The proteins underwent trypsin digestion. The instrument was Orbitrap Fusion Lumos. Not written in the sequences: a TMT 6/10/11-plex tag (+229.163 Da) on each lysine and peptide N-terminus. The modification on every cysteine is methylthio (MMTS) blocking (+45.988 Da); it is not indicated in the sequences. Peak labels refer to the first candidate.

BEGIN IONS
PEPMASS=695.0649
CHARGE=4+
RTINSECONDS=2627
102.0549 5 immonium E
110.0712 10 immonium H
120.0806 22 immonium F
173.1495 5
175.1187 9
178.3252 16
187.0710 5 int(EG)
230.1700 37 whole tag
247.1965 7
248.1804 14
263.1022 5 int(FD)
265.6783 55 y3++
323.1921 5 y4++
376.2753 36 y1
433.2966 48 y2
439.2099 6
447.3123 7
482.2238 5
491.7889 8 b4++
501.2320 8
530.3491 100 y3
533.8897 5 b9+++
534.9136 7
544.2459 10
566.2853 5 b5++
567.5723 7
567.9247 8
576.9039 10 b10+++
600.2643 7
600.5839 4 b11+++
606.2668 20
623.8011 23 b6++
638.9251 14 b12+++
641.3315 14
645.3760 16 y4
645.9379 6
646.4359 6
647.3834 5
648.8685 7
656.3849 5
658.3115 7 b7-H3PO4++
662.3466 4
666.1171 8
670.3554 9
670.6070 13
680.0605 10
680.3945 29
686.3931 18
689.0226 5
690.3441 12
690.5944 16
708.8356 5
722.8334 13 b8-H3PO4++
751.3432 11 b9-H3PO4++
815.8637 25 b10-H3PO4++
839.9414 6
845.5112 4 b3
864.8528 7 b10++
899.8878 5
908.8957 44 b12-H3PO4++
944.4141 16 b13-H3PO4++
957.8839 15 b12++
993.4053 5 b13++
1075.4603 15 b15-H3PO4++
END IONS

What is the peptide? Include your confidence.
EKEHCDS[Phospho]EGEADAFDPGK
Chance of being right: 99%
Also possible: none close

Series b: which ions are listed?
b3, b4, b5, b6, b9, b10, b11, b12 and b13.

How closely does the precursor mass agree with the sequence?
Calculated m/z 695.0655 implies an error of -0.9 ppm.

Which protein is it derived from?
Bromodomain-containing protein 9 (Brd9, Q3UQU0), residues 97 to 114.

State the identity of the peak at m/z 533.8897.
For m/z 533.8897, the assignment is b9+++: the first 9 residues (EKEHCDSEG), charge 3+.